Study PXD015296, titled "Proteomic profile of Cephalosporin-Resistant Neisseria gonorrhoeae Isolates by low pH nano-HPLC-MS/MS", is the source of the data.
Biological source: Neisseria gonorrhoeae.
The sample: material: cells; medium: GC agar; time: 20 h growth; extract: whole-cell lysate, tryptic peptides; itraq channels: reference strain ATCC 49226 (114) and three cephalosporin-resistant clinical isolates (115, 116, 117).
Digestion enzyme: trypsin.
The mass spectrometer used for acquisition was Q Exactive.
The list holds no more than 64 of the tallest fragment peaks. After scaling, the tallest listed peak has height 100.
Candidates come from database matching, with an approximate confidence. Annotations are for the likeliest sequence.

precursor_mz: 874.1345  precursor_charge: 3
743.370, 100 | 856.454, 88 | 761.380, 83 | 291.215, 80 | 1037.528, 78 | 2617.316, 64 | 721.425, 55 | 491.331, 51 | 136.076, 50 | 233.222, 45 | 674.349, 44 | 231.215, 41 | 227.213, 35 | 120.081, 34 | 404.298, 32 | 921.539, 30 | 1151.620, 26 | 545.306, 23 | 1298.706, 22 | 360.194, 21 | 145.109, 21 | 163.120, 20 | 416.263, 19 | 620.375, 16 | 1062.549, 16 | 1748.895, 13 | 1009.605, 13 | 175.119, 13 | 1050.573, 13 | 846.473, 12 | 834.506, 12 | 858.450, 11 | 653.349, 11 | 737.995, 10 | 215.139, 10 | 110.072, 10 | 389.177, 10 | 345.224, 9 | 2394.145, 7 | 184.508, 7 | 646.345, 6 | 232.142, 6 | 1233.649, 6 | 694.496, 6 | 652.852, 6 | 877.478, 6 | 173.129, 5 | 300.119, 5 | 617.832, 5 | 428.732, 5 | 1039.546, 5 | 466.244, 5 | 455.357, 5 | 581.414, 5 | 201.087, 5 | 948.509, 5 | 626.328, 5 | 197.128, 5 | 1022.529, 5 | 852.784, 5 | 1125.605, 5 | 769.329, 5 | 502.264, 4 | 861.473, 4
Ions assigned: b6-H2O+ at 743.37, b7-H2O+ at 856.45, b6+ at 761.38, y1+ at 291.22, b8+ at 1037.53, y5+ at 721.43, y3+ at 491.33, immonium Y at 136.08, b5+ at 674.35, immonium F at 120.08, y2+ at 404.30, y7+ at 921.54, y9+ at 1151.62, b4+ at 545.31, y10+ at 1298.71, tag ion at 145.11, b3+ at 416.26, y4+ at 620.38, y8+ at 1050.57, y6+ at 834.51, int(LT) at 215.14, b2+ at 345.22, b1+ at 232.14, b10-H2O+ at 1233.65, int(AE) at 201.09, int(LT-H2O) at 197.13
Matches:
1) (+144.10)-SLAEESIYLTAFTESITESLK(+144.10) (0.99)
Calculated monoisotopic mass: 2619.3775 Da
Matched intensity: 67%
Bond coverage: 17 of 20
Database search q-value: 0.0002
Observed mass: 2619.382 Da
Residues whose order the peaks leave open: I7-Y8, L9-A11